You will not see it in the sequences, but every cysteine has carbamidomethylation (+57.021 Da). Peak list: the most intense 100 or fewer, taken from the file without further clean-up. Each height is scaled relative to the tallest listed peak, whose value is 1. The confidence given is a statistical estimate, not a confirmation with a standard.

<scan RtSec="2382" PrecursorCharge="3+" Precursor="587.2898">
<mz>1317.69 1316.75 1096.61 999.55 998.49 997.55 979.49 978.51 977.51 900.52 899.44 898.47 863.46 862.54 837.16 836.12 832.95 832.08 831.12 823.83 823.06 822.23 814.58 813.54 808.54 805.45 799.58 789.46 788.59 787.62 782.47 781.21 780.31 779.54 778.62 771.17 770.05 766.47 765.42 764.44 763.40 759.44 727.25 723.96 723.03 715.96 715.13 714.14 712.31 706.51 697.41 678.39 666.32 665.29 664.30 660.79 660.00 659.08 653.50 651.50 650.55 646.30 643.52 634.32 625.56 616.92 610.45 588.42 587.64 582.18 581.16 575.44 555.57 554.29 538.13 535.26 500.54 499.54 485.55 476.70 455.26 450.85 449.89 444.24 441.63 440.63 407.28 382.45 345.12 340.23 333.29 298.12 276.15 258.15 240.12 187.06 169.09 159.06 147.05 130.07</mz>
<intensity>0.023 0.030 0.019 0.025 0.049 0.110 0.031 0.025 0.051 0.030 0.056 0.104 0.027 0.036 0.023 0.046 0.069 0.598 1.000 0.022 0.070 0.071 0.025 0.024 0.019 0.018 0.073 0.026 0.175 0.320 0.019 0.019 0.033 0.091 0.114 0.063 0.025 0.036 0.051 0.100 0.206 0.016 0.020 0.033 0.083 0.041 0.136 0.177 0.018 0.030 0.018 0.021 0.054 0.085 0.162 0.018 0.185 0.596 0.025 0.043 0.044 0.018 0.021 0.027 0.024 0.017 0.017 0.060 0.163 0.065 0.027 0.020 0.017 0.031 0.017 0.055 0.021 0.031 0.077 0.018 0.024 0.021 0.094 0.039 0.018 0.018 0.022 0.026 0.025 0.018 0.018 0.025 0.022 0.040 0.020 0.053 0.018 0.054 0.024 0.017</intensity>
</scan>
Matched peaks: 147.05 y1, 187.06 b2, 258.15 y2-H2O, 276.15 y2, 298.12 b3-H2O, 407.28 y3, 444.24 b4, 449.89 b8++, 535.26 y4, 659.08 y11++, 664.30 y5, 665.29 y5 isotope, 714.14 y12-H2O++, 723.03 y12++, 763.40 y6, 764.44 y6 isotope, 778.62 y13-H2O++, 787.62 y13++, 831.12 y14++, 862.54 y7, 898.47 b8, 899.44 b8 isotope, 977.51 y8, 978.51 y8 isotope, 997.55 b9, 998.49 b9 isotope, 1096.61 b10, 1316.75 y11, 1317.69 y11 isotope
Ranked matches:
- VSEQPNKDVVEQMEK, probability 0.99
Modifications: none
Elemental formula: C73H122N20O28S
Mass error: +1.0 ppm
Explained intensity: 53%
Cleavages seen: 12 of 14
Taxon: Homo sapiens
Precursor neutral mass: 1758.848 Da
Termini: one end was not made by the enzyme

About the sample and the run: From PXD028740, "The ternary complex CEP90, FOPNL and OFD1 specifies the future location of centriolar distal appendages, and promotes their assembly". The sample analysed here came from Homo sapiens. Centrosome-nucleus complexes, streptavidin pull-down of biotinylated proteins, short SDS gel plug, trypsin in-gel digestion, ZipTip desalting; nano-LC C18, Orbitrap Fusion, HCD with ion trap MS/MS, label-free quantification. The sample: strain: HEK293 Flp-In T-REx; material: centrosome-nucleus complexes; extract: streptavidin pull-down (BioID). Digested with trypsin. Data were collected with CID fragmentation on Orbitrap Fusion. Low-resolution MS/MS; allow 0.5 m/z on fragment masses.